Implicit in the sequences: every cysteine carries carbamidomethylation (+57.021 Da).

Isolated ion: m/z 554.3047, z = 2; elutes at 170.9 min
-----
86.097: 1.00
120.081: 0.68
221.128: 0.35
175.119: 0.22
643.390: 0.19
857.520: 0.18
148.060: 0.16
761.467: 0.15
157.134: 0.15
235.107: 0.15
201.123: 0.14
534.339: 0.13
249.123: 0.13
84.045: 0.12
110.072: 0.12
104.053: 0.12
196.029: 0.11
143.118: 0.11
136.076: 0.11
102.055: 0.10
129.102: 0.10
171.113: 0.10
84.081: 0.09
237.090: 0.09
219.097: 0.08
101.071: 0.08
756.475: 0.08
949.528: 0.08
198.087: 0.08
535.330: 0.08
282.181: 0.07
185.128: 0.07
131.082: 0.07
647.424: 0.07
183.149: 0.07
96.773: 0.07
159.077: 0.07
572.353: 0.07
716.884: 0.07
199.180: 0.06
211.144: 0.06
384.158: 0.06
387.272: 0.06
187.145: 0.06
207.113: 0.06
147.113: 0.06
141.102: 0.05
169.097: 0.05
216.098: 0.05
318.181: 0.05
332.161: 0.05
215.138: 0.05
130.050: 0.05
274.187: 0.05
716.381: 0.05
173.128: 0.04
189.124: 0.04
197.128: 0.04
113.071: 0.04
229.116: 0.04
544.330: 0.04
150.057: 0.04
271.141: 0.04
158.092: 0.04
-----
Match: ASGMNLFIVR (confidence 0.95); alternatively ASGMNLFLVR (confidence 0.05)
I/L variants: identical fragment masses.
Calculated monoisotopic mass: 1106.5906 Da; Precursor mass error: +3.8 ppm; Share of listed intensity explained: 40%; Bond coverage: 8 of 9; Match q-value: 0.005; Neutral mass: 1106.595 Da
Fragment assignments (first sequence): 86.097: imm. L/I; 104.053: imm. M; 120.081: imm. F; 131.082: a2; 158.092: y1-NH3; 159.077: b2; 175.119: y1; 198.087: b3-H2O; 216.098: b3; 274.187: y2; 387.272: y3; 534.339: y4; 647.424: y5; 761.467: y6; 949.528: y8

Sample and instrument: Conditions of this sample: organism: Synechococcus; treatment: cyanophage infection. Digested with trypsin. Which instrument and fragmentation? Q Exactive and HCD.